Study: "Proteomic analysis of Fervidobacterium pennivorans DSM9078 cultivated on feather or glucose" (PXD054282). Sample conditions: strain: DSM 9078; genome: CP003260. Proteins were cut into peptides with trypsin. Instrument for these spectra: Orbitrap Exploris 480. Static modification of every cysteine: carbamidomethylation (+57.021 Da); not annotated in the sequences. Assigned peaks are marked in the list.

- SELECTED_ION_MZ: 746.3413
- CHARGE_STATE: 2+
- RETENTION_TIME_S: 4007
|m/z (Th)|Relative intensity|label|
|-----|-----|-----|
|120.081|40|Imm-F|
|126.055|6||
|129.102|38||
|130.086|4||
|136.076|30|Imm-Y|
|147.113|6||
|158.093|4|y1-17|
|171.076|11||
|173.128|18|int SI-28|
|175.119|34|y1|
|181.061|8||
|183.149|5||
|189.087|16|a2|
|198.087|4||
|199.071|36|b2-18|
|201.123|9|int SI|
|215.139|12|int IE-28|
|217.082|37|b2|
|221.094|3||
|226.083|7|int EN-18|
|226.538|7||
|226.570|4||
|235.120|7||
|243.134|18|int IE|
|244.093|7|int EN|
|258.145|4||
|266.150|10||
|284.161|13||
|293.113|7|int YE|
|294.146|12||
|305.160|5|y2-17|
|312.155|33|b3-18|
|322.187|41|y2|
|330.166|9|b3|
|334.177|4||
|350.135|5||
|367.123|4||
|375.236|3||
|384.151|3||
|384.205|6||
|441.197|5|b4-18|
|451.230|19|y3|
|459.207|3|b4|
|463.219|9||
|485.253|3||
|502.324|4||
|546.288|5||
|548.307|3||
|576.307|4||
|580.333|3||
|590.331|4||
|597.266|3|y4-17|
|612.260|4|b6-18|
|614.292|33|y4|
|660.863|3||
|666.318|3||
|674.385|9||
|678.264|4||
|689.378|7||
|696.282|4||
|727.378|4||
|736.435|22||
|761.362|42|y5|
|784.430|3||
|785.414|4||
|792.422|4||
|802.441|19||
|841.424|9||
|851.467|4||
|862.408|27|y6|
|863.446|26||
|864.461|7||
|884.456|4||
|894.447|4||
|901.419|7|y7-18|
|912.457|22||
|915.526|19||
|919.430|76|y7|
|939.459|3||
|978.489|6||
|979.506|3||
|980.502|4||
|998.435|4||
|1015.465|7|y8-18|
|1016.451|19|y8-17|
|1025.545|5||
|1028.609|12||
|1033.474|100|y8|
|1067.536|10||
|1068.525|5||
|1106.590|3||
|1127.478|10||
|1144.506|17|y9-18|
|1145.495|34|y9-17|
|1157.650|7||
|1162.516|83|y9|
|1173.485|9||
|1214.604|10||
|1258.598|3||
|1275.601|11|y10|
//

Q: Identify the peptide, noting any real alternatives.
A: ESIENGTFYEFR, probability 99%
Probably co-isolated: VFHTIEGGAIFSEDPHLIEK, charge 3, m/z 747.05; its peaks: y1 147.113, b3 384.205, b4 485.253, y4 502.324, b6 727.378, y6 736.435, b8 841.424, y7 851.467, b9 912.457, y8 980.502, b10 1025.545, y9 1067.536, y10 1214.604